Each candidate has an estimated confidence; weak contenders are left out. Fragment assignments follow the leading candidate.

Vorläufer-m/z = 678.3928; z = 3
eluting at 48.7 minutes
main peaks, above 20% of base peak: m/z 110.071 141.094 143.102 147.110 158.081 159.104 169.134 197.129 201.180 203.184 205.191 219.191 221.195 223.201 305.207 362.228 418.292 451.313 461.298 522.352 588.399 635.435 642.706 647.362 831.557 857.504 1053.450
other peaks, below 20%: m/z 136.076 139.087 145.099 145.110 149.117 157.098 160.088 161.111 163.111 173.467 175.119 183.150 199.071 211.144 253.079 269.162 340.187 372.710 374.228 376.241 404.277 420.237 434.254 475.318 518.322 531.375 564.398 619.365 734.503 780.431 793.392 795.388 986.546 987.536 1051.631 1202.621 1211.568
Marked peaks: y1+ 451.313; y2+ 522.352; y3+ 635.435; y4+ 734.503; y5+ 831.557; b1+ 362.228; b2+ 461.298; b3+ 518.322; b4+ 647.362; b6+ 857.504; b7+ 986.546; b9+ 1202.621; a4+ 619.365; internal EPL 340.187
Best match: (+304.21)-GVGEPLESEPVIAK(+304.21)
Assignment confidence: 99%
Modified residues: an iTRAQ 8-plex tag on the N-terminus and an iTRAQ 8-plex tag on K14
Monoisotopic mass: 2032.1666 Da
Precursor mass error: -4.9 ppm
Matched intensity: 31%
Backbone bonds with an ion: 11 of 13
Order not shown by the fragments: P5-L6, S8-E9

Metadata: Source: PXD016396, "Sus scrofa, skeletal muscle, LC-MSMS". Sample: Sus scrofa domesticus. Sample details: run type: fraction series; strain: Duroc x Landrace x Large White crossbred; material: longissimus dorsi skeletal muscle; multiplexed diets: control (1.31% lysine), lysine deficiency (0.83% lysine), lysine rescue, pooled reference; fraction: 8. Proteins were cut into peptides with trypsin. Measured on Orbitrap Fusion (HCD).